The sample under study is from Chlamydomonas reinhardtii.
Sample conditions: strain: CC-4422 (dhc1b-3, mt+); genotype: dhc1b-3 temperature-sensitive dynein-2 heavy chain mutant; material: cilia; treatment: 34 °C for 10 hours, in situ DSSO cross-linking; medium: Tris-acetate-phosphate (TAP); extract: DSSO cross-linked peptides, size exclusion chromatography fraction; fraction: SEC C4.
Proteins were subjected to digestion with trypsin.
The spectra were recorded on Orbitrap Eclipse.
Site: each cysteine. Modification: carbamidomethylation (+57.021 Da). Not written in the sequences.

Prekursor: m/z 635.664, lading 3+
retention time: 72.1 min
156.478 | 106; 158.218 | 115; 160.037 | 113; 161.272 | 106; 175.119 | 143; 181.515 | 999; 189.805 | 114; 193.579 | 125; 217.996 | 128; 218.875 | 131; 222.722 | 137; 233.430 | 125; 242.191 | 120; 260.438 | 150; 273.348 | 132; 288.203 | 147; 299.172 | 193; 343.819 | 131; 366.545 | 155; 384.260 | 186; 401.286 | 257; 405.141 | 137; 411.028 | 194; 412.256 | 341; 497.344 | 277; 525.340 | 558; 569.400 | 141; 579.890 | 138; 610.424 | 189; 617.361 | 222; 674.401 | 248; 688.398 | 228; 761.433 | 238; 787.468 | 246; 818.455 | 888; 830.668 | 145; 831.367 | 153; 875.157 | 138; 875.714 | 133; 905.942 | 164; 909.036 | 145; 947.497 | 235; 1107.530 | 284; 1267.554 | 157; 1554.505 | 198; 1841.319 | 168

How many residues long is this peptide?
Number of residues: 17.

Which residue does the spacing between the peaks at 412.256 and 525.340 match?
Peak-to-peak difference 113.084; matches leucine or isoleucine (L/I), residue mass 113.084.

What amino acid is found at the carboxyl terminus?
R, that is, arginine.

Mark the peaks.
y1 +R 175.12, y2 +L 288.20, y3 +L 401.29, y5 +CL 674.40, y6 +S 761.43, y7 +G 818.46, y8 +E 947.50, y9 +C 1107.53, y10 +C 1267.55, b4 299.17, b5 +L 412.26, b6 +L 525.34, y3-17 384.26, y4-17 497.34

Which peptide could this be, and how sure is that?
#1 IGAGLLICCEGSCLLLR (99%)